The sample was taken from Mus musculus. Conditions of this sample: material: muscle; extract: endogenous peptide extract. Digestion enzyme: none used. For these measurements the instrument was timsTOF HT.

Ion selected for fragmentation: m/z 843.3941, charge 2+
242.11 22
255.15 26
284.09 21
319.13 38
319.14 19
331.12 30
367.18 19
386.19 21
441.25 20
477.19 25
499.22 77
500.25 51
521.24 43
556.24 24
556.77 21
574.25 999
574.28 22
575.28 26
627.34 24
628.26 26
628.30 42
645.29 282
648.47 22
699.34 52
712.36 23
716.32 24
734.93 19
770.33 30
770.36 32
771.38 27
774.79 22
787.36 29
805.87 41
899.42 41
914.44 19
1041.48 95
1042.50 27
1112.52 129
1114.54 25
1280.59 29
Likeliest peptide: AEEIMAAAEKESM(ox)LF
Reliability: 90%
PTMs: oxidation on M13; Molecular formula: C72H116N16O26S2; Cleavages seen: 5 of 14; From protein: DNA polymerase zeta catalytic subunit (Rev3l, Q61493); Location: 1135-1149
Interpreted peaks: 521.24: y9^2, 556.24: b5-18, 556.77: y10^2, 574.25: b5, 645.29: b6, 716.32: b7, 770.36: y6, 787.36: b8, 899.42: y7, 1041.48: y9, 1112.52: y10